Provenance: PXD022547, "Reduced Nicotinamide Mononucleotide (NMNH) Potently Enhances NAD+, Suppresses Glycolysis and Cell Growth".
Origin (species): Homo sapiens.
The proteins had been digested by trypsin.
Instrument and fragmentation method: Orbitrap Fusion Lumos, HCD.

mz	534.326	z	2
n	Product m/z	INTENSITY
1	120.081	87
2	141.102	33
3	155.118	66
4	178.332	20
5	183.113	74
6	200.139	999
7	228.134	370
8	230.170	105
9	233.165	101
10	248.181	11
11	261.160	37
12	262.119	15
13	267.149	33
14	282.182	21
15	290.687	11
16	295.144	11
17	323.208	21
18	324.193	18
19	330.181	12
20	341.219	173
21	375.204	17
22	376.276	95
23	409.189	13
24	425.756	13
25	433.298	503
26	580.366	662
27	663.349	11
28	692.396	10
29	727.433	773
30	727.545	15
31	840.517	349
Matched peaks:
* 376.28 = y1
* 433.30 = y2
* 580.37 = y3
* 727.43 = y4
* 840.52 = y5
* 228.13 = b2
* 341.22 = b3
* 323.21 = b3-H2O
* 324.19 = b3-NH3
* 200.14 = a2
* 233.17 = internal IF-CO
* 261.16 = internal IF
* 267.15 = internal FF-CO
* 295.14 = internal FF
* 120.08 = imm. F
* 230.17 = cleaved tag
Ranking:
1) NIIFFGK(tmt) (confident, 99%)
Monoisotopic mass: 1066.6378 Da
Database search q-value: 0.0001
Measured neutral mass: 1066.637 Da